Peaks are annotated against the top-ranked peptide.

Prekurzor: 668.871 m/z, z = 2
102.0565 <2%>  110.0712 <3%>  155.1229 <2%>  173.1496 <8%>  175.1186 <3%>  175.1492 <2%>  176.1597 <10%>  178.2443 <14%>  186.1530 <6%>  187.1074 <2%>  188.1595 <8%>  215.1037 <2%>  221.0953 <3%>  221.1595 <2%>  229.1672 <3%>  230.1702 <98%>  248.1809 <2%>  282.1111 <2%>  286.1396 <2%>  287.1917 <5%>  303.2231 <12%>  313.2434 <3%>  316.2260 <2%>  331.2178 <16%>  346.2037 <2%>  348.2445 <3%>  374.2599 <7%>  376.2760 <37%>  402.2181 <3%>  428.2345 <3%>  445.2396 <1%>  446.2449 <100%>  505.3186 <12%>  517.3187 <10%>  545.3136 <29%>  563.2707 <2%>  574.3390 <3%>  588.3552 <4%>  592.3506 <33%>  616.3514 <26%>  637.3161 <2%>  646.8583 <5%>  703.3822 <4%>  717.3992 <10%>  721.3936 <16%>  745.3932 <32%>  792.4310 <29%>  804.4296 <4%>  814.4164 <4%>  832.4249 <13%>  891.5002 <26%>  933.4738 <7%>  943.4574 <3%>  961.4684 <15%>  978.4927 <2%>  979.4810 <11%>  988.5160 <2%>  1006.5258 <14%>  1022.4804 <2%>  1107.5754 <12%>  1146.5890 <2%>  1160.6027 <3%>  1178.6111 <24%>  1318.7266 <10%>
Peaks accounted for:
immonium E: 102.06
DV-CO internal: 187.11
DV internal: 215.10
whole tag: 230.17
DVA internal: 286.14
a1: 303.22
b1: 331.22
y1: 376.28
b2-H2O: 428.23
b2: 446.24
y2: 505.32
a3: 517.32
b3: 545.31
y3-H2O: 574.34
a4: 588.36
y3: 592.35
b4: 616.35
y4-H2O: 703.38
a5: 717.40
y4: 721.39
b5: 745.39
y5: 792.43
a6: 804.43
b6-H2O: 814.42
b6: 832.42
y6: 891.50
a7: 933.47
b7-H2O: 943.46
b7: 961.47
y7-H2O: 988.52
y7: 1006.53
Suggested sequence: [TMT6plex]-TDVAESEK[TMT6plex] (0.99)
PTMs: a TMT 6/10/11-plex tag on the N-terminus and a TMT 6/10/11-plex tag on K8
Matched intensity: 77%
Bond coverage: 7 of 7
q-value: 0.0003
Residues whose order the peaks leave open: none

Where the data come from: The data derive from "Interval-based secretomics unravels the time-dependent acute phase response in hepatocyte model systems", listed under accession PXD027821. The sample was prepared from Homo sapiens. Conditions of this sample: material: secretome (cell culture supernatant). Proteins were digested with trypsin. The instrument was Q Exactive.